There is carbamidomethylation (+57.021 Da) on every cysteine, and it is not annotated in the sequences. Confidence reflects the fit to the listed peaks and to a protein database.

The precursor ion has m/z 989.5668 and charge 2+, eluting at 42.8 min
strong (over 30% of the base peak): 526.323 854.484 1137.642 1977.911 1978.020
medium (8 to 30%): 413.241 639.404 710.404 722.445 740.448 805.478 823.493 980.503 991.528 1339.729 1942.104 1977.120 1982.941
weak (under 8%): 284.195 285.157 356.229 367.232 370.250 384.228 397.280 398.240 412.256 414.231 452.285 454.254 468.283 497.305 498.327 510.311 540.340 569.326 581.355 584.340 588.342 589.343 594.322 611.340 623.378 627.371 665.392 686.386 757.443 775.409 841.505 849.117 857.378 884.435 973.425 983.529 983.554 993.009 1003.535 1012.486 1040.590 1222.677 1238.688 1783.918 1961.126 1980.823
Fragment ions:
mz,ion
284.195,b3
285.157,internal NGI
397.280,b4
413.241,internal ITTP
498.327,a5
526.323,b5
569.326,y12++
611.340,y13-NH3++
639.404,b6
686.386,y7
722.445,b7-H2O
740.448,b7
757.443,y8
823.493,b8-H2O
841.505,b8
854.484,y9
1040.590,y11
1137.642,y12
1238.688,y13
1339.729,y14
Possible peptides:
* VAIIEITTPSVPANGIGLGR: confident
Molecular formula: C88H152N24O27; Theoretical neutral mass: 1977.1259 Da; Precursor error: -3.5 ppm; Intensity explained: 38%; Species: Caulobacter vibrioides; Order not shown by the fragments: V1-I3, S10-V11, N14-R20

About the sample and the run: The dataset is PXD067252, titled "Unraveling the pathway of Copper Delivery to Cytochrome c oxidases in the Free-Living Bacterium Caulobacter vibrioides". The sample originates from Caulobacter vibrioides NA1000. Sample details: strain: NA1000; material: whole cells. Peptides were produced with trypsin as the protease. Note that the instrument was timsTOF Pro.